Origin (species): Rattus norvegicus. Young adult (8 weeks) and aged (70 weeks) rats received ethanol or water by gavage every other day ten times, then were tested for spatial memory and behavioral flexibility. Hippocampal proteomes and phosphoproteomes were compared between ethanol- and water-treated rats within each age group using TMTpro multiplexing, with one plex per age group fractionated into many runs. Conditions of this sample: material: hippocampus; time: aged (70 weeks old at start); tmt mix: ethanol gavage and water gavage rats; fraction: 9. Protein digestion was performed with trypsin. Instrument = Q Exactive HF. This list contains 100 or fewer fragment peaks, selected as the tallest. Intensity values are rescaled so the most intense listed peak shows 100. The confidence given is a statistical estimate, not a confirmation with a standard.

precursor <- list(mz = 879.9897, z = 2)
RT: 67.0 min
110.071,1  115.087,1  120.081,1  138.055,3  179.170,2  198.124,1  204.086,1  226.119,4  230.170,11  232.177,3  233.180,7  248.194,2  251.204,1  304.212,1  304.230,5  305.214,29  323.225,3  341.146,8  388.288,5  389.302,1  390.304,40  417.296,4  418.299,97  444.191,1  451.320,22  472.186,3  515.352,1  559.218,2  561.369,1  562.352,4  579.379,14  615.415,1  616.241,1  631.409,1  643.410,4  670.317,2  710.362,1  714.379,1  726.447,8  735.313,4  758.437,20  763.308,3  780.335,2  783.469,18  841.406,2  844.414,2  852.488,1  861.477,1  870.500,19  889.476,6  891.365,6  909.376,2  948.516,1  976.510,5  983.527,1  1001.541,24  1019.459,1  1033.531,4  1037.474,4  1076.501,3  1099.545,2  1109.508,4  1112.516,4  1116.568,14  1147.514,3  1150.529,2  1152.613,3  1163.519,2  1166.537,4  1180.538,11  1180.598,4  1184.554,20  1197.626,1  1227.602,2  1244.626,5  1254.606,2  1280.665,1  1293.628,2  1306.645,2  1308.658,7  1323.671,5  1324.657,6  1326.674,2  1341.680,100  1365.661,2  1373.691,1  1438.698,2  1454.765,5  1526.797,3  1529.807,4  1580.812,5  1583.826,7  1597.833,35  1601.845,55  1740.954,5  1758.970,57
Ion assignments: y(1) (451.320), y(2) (579.379), y(3) (726.447), y(4) (783.469), y(5) (870.500), y(6) (1001.541), y(7) (1116.568), y(8) (1244.626), y(9) (1341.680), b(1) (418.299), b(2) (515.352), b(3) (643.410), b(4) (758.437), b(5) (889.476), b(6) (976.510), b(7) (1033.531), b(8) (1180.598), b(9) (1308.658), y(2)-H2O (561.369), y(2)-NH3 (562.352), y(5)-H2O (852.488), y(6)-H2O (983.527), y(7)-NH3 (1099.545), y(8)-NH3 (1227.602), y(9)-H2O (1323.671), y(9)-NH3 (1324.657), a(1) (390.304), a(3) (615.415), a(5) (861.477), a(6) (948.516), a(9) (1280.665), prec (1758.970), internal PQ-CO (198.124), internal PQ (226.119), internal PQD (341.146), internal PQDM (472.186), internal PQDMS (559.218), internal PQDMSG (616.241), imm F (120.081), intact tag (305.214)
ID: (tmtpro)-LPQDMSGFQK(tmtpro) (confidence 99%)
Calculated mass: 1757.9631 Da
Explained intensity: 67%
Order not shown by the fragments: none